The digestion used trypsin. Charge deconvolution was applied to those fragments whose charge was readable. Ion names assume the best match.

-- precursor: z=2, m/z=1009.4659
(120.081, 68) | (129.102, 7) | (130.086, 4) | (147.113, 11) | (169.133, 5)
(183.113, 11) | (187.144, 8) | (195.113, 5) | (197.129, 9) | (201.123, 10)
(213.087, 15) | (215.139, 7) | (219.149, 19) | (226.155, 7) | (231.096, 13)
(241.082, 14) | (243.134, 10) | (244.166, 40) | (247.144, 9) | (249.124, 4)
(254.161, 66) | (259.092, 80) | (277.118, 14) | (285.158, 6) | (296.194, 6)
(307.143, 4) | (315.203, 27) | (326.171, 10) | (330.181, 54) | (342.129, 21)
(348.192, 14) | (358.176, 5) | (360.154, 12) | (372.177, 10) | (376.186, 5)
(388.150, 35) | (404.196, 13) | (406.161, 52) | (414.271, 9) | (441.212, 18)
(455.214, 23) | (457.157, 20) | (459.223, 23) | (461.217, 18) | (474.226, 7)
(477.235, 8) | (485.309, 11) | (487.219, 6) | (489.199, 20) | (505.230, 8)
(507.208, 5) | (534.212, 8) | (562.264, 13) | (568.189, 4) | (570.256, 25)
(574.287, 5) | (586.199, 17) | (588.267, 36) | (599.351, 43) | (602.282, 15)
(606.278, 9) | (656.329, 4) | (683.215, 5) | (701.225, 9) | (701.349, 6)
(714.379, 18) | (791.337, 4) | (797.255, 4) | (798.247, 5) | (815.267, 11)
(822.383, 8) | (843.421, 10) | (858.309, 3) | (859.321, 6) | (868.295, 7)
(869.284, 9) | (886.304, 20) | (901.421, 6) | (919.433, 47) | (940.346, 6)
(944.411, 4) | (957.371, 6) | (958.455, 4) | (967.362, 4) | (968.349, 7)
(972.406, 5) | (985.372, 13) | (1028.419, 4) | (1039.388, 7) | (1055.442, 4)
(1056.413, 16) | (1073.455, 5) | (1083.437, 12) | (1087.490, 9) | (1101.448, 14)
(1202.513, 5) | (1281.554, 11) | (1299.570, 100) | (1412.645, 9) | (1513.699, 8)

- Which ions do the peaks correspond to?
  147.113 is y1 +K, 244.166 is y2 +P, 315.203 is y3 +A, 414.271 is y4 +V, 485.309 is y5 +A, 599.351 is y6 +N, 714.379 is y7 +N(+0.98), 843.421 is y8 +E, 958.455 is y9 +D, 1087.490 is y10 +E, 1202.513 is y11 +D, 1299.570 is y12 +P, 1412.645 is y13 +I, 1513.699 is y14 +T, 259.092 is b2 +EE, 406.161 is b3 +F, 505.230 is b4 +V, 606.278 is b5 +T, 129.102 is y1-H2O, 130.086 is y1-NH3, 226.155 is y2-H2O, 1281.554 is y12-H2O, 241.082 is b2-H2O, 388.150 is b3-H2O, 487.219 is b4-H2O, 588.267 is b5-H2O, 701.349 is b6-H2O, 231.096 is a2, 477.235 is a4, 183.113 is internal VT-H2O, 187.144 is internal TI-CO, 197.129 is internal TI-H2O, 201.123 is internal VT, 213.087 is internal PD, 215.139 is internal TI, 219.149 is internal FV-CO, 247.144 is internal FV, 249.124 is internal EF-CO, 277.118 is internal EF, 285.158 is internal NAV, 326.171 is internal IPD, 330.181 is internal FVT-H2O, 342.129 is internal PDE, 348.192 is internal FVT, 358.176 is internal EFV-H2O, 376.186 is internal EFV, 455.214 is internal IPDE, 457.157 is internal PDED, 586.199 is internal PDEDE, 701.225 is internal PDEDEN(+0.98), 120.081 is F immonium

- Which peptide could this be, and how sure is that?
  {"EEFVTIPDEDEN(+0.98)NAVAPK": "98%"}